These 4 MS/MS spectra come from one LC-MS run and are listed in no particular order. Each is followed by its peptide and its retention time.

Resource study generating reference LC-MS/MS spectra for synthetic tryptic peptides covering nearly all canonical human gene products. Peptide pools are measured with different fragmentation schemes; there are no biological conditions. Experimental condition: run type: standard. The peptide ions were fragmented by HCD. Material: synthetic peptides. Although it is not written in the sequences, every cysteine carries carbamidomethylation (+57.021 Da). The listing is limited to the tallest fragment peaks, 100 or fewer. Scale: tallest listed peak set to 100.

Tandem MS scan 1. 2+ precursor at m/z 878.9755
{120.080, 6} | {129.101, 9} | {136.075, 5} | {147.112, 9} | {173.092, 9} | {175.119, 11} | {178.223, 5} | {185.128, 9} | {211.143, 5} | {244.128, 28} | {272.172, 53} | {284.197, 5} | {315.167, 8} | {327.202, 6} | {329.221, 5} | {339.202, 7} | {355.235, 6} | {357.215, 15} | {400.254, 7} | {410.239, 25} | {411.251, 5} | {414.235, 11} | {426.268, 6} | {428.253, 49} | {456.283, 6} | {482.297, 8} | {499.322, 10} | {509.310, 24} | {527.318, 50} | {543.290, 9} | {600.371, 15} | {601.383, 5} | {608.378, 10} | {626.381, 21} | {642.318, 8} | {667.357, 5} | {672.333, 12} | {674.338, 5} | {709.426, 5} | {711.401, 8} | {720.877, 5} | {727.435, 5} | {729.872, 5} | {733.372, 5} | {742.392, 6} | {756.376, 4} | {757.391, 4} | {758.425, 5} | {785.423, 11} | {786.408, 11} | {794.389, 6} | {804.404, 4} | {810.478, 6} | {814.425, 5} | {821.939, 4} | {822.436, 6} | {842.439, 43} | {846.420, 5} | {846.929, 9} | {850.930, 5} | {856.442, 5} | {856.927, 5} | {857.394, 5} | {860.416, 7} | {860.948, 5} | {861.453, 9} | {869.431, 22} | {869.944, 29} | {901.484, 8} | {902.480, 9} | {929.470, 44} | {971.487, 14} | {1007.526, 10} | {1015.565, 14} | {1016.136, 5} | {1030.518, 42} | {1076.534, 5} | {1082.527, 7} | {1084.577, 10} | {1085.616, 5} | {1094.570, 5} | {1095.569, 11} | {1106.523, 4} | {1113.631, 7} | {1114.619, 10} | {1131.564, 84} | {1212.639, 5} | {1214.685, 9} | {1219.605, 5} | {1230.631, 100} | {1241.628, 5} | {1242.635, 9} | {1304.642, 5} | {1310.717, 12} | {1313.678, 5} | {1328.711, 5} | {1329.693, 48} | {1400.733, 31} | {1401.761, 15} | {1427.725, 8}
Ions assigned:
ion	m/z
y1 +R	175.119
y2 +P	272.172
y5 +DGV	543.290
y6 +E	672.333
y7 +L	785.423
y8 +G	842.439
y9 +S	929.470
y10 +T	1030.518
y11 +T	1131.564
y12 +V	1230.631
y14 +AV	1400.733
b2 +TA	173.092
b3 +A	244.128
b4 +L	357.215
b5 +A	428.253
b6 +V	527.318
b7 +V	626.381
b8 +T	727.435
b12	1085.616
b14 +ED	1329.693
y12-H2O	1212.639
b4-H2O	339.202
b5-H2O	410.239
b6-H2O	509.310
b7-H2O	608.378
b8-H2O	709.426
b9-H2O	810.478
a4	329.221
a5	400.254
a6	499.322
internal AL	185.128
internal LAV	284.197
internal AALA	327.202
internal ALAV	355.235
Leading candidate: TAALAVVTTSGLEDGVPR, confident
RT (min): 42.4

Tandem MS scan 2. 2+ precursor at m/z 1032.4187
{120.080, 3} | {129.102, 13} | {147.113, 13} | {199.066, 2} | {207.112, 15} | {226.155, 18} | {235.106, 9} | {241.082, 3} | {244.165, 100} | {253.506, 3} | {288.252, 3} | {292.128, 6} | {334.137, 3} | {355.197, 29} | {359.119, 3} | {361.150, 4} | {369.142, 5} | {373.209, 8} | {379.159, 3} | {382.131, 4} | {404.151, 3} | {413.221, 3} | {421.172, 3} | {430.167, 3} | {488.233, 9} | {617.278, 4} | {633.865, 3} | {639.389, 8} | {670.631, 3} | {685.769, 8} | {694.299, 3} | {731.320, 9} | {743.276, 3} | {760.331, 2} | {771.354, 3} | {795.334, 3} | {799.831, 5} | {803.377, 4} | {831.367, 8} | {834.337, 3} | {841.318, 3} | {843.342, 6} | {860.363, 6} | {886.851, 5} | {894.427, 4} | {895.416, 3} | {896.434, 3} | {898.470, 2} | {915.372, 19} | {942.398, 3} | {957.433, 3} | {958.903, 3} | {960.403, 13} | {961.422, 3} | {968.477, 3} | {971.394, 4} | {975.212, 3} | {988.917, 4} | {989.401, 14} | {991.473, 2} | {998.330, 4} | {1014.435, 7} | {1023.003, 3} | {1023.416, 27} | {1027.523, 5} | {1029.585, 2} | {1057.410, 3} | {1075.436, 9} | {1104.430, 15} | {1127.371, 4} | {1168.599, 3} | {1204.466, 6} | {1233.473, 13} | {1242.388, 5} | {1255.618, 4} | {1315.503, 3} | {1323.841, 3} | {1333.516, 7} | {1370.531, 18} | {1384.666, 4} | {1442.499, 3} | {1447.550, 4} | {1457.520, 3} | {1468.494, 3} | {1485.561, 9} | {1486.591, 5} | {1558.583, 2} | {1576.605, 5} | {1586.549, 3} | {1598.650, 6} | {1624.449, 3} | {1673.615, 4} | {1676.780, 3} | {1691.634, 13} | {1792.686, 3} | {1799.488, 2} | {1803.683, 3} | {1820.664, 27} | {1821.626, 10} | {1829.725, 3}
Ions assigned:
ion	m/z
y1 +K	147.113
y2 +P	244.165
y3 +E	373.209
y4 +D	488.233
y5 +E	617.278
y6 +N	731.320
y7 +E	860.363
y8 +E	989.401
y9 +D	1104.430
y10 +E	1233.473
y11 +H	1370.531
y11 2+	685.769
y12 +D	1485.561
y12 2+	743.276
y13 +L	1598.650
y13 2+	799.831
y14 2+ +S	843.342
y15 2+ +S	886.851
y16 +G	1829.725
y16 2+	915.372
y17 2+ +F	988.917
b2 +SF	235.106
b3 +G	292.128
b4 +S	379.159
b7 +SLD	694.299
b8 +H	831.367
b9 +E	960.403
b10 +D	1075.436
b11 +E	1204.466
b12 +E	1333.516
b13 +N	1447.550
b14 +E	1576.605
b15 +D	1691.634
b16 +E	1820.664
y1-H2O	129.102
y2-H2O	226.155
y3-H2O	355.197
y8-H2O	971.394
y14-H2O 2+	834.337
b4-H2O	361.150
b9-H2O	942.398
b10-H2O	1057.410
b12-H2O	1315.503
b14-H2O	1558.583
b15-H2O	1673.615
a2	207.112
a16	1792.686
parent-H2O 2+	1023.416
internal NED	359.119
Imm-F	120.080
Leading candidate: SFGSSLDHEDEENEDEPK, confident
RT (min): 24.4

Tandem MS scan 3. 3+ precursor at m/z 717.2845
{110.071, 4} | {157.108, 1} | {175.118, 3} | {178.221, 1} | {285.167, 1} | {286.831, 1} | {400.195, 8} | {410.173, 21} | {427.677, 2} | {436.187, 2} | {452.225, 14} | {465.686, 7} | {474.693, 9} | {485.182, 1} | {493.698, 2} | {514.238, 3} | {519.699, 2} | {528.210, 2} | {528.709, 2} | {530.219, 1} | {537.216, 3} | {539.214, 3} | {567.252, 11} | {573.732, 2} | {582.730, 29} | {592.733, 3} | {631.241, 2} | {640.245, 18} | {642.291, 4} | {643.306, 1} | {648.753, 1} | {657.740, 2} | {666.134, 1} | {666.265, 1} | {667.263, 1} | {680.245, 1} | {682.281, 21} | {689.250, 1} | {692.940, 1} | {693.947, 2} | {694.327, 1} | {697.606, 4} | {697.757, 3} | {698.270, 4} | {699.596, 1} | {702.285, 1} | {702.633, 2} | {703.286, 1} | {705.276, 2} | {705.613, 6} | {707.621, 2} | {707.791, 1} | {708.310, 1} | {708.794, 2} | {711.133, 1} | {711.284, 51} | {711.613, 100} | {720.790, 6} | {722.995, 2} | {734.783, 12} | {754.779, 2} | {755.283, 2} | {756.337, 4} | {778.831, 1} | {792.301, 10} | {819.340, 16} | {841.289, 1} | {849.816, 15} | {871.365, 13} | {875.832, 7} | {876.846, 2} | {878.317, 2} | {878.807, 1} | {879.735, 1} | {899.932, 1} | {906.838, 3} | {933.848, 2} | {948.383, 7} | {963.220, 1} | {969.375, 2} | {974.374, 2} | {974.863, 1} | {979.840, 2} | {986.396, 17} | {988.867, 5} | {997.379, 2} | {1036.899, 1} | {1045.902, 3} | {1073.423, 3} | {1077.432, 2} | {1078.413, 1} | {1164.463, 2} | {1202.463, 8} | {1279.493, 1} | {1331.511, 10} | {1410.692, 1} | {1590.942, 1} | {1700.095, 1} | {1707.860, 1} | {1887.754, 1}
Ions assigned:
ion	m/z
y1 +R	175.118
y4 +GGY	452.225
y5 +D	567.252
y6 +D	682.281
y7 +H	819.340
y7 2+	410.173
y8 +E	948.383
y8 2+	474.693
y9 +E	1077.432
y9 2+	539.214
y10 +S	1164.463
y10 2+	582.730
y11 +D	1279.493
y11 2+	640.245
y12 2+ +D	697.757
y13 2+ +N	754.779
y15 2+ +NQ	875.832
y17 2+ +QD	997.379
b2 +RQ	285.167
b3 +D	400.195
b4 +N	514.238
b5 +Q	642.291
b6 +N	756.337
b7 +D	871.365
b7 2+	436.187
b8 +D	986.396
b8 2+	493.698
b9 +S	1073.423
b9 2+	537.216
b10 +E	1202.463
b11 +E	1331.511
b11 2+	666.265
b12 2+ +H	734.783
b13 2+ +D	792.301
b14 2+ +D	849.816
b15 2+ +G	878.317
b16 2+ +G	906.838
y1-H2O	157.108
y8-H2O 2+	465.686
y10-H2O 2+	573.732
y11-H2O 2+	631.241
y12-NH3 2+	689.250
y17-NH3 2+	988.867
b7-NH3 2+	427.677
b8-NH3	969.375
b8-NH3 2+	485.182
b9-H2O 2+	528.210
b9-NH3 2+	528.709
b10-H2O 2+	592.733
b11-NH3 2+	657.740
parent-H2O 3+	711.284
parent-NH3 3+	711.613
Imm-H	110.071
y13 2+ isotope	755.283
Leading candidate: RQDNQNDDSEEHDDGGYR, confident
RT (min): 11.7

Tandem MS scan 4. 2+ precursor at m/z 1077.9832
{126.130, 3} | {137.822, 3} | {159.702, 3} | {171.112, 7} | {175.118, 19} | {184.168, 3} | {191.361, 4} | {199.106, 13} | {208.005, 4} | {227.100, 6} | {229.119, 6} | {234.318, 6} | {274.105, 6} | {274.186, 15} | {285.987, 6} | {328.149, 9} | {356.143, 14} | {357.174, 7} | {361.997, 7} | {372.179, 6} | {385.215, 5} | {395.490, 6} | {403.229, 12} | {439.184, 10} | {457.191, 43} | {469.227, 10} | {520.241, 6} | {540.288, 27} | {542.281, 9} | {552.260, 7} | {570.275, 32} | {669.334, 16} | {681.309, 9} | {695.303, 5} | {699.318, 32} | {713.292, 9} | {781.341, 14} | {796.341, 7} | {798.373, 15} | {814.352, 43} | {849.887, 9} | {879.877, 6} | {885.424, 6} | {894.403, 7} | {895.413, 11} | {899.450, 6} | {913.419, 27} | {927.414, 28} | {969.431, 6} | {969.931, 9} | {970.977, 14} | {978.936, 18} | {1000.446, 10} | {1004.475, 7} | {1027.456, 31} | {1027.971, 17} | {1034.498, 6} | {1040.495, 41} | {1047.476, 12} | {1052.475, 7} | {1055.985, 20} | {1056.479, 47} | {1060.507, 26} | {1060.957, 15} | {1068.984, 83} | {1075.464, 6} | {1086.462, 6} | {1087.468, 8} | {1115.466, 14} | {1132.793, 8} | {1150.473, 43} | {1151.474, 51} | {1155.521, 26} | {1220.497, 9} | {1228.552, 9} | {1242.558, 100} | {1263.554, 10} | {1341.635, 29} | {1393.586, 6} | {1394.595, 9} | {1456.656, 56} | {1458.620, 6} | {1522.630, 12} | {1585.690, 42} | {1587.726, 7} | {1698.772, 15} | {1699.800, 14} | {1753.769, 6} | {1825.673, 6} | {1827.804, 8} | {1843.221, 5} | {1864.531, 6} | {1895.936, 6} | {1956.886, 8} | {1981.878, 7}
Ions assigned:
ion	m/z
y1 +R	175.118
y2 +V	274.186
y3 +E	403.229
y4 +H	540.288
y5 +E	669.334
y6 +E	798.373
y7 +E	927.414
y8 +L	1040.495
y9 +D	1155.521
y10 +S	1242.558
y11 +V	1341.635
y12 +D	1456.656
y13 +E	1585.690
y14 +L	1698.772
y14 2+	849.887
y15 +E	1827.804
y16 +E	1956.886
y16 2+	978.936
y17 2+ +P	1027.456
b2 +TP	199.106
b3 +E	328.149
b4 +E	457.191
b5 +L	570.275
b6 +E	699.318
b7 +D	814.352
b8 +V	913.419
b9 +S	1000.446
b10 +D	1115.466
b11 +L	1228.552
y3-H2O	385.215
y6-NH3	781.341
y16-H2O 2+	969.931
b4-H2O	439.184
b5-H2O	552.260
b6-H2O	681.309
b7-H2O	796.341
b8-H2O	895.413
a2	171.112
a5	542.281
parent-H2O 2+	1068.984
internal PE	227.100
internal DL	229.119
internal PEE	356.143
internal PEEL	469.227
internal PEELED	713.292
Leading candidate: TPEELEDVSDLEEEHEVR, confident
RT (min): 35.4